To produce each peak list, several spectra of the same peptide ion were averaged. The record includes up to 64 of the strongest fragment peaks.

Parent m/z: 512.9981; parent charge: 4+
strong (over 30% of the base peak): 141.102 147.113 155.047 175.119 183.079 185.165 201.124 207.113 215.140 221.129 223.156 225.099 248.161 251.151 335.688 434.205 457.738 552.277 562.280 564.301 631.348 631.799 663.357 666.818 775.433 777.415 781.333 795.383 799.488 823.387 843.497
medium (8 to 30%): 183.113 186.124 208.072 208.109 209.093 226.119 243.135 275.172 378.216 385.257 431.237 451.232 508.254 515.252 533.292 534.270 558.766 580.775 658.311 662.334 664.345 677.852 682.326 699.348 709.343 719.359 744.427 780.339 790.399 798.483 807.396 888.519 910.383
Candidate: QPGK[+58.0055]TFATMDHNVSTQTK
Confidence: secure
PTMs: carboxymethylation on K4
Formula: C86H137N25O31S
Bond coverage: 10 of 17
Species: Escherichia coli
Residues whose order the peaks leave open: Q1-P2, G3-F6, A7-T8, S14-Q16
Ions assigned:
* 147.113 = y1
* 248.161 = y2
* 564.301 = y5
* 663.357 = y6
* 777.415 = y7
* 457.738 = y8++
* 515.252 = y9++
* 580.775 = y10++
* 666.818 = y12++
* 226.119 = b2
* 658.311 = y12-NH3++
* 208.109 = b2-H2O
* 209.093 = b2-NH3
* 451.232 = b4-H2O
* 552.277 = b5-H2O
* 699.348 = b6-H2O

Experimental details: This sample is of Escherichia coli origin. Fragmentation: HCD.